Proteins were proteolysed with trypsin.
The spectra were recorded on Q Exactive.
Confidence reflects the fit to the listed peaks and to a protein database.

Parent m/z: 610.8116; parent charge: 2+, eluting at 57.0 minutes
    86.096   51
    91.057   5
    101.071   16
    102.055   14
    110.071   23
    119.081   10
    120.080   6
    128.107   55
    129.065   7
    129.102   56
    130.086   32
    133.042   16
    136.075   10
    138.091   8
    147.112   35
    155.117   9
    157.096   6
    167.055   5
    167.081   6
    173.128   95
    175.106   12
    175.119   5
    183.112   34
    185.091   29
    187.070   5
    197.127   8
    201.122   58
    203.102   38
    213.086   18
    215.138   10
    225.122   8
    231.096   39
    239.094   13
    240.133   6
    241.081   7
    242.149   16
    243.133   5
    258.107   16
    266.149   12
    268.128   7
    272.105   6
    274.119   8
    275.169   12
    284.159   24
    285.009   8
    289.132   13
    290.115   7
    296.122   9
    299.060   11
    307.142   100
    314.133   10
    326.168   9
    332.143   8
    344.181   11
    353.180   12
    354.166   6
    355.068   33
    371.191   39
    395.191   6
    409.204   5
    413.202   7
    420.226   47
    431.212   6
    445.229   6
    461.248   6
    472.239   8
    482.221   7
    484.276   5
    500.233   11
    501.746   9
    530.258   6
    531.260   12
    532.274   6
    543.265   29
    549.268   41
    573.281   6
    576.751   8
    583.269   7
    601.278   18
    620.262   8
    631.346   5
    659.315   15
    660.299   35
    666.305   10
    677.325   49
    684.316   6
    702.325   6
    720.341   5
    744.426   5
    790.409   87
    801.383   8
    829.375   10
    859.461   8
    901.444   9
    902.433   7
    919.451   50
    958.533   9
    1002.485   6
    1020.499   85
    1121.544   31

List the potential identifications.
VTTELQEIC(cam)K (99%)

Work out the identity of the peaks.
ion	m/z
y2	307.142
a2	173.128
y6	790.409
y8	1020.499
b2	201.122
y1-H2O	129.102
immonium L/I	86.096
y7	919.451
y5	677.325
y3	420.226
y4	549.268
TE internal	231.096
ELQ internal	371.191
TT internal	203.102
y5-NH3	660.299
y1	147.112
b2-H2O	183.112
y1-NH3	130.086
y9	1121.544
TT-H2O internal	185.091
b3-H2O	284.159
TE-H2O internal	213.086
LQ internal	242.149
immonium Q	101.071
QE internal	258.107
immonium C(cam)	133.042
y5-H2O	659.315
immonium E	102.055
y2-H2O	289.132
y4-H2O	531.260
TT-CO internal	175.106
ELQ-H2O internal	353.180
ELQE internal	500.233
TEL internal	344.181
EL-CO internal	215.138
TTE-H2O internal	314.133
TEL-H2O internal	326.168
y8-H2O 2+	501.746
y7-H2O	901.444
EL-H2O internal	225.122
IC(cam) internal	274.119
TELQ internal	472.239
TTE internal	332.143
b4-H2O	413.202
y2-NH3	290.115
b4	431.212
TTEL internal	445.229
y8-H2O	1002.485
LQEI internal	484.276
EL internal	243.133